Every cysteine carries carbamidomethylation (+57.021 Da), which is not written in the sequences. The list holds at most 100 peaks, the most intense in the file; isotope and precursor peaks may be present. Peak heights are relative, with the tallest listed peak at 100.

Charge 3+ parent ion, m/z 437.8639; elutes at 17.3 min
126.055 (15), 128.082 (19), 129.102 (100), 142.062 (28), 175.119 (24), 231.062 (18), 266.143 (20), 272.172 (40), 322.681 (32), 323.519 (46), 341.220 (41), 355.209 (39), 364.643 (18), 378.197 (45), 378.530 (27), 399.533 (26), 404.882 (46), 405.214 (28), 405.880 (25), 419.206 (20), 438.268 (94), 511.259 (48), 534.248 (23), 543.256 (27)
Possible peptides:
  KDQES(ph)PKM(ox)PR 0.99
Modified residues: phosphorylation on S5 and oxidation on M8 | Chemical formula: C50H87N16O21PS | Calculated mass: 1310.5690 Da | Mass error: +0.7 ppm | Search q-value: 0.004 | Taxon: Homo sapiens | Precursor neutral mass: 1310.570 Da
Peak assignments:
175.119 y1
272.172 y2
419.206 y3
322.681 y5^2
355.209 y3-CH4SO
543.256 y9-H3PO4^2

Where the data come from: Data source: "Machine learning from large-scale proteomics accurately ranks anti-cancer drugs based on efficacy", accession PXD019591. Sample organism: Homo sapiens. Experimental condition: material: cancer cell line. The peptides come from proteins digested with trypsin. The peptides were measured on Q Exactive Plus.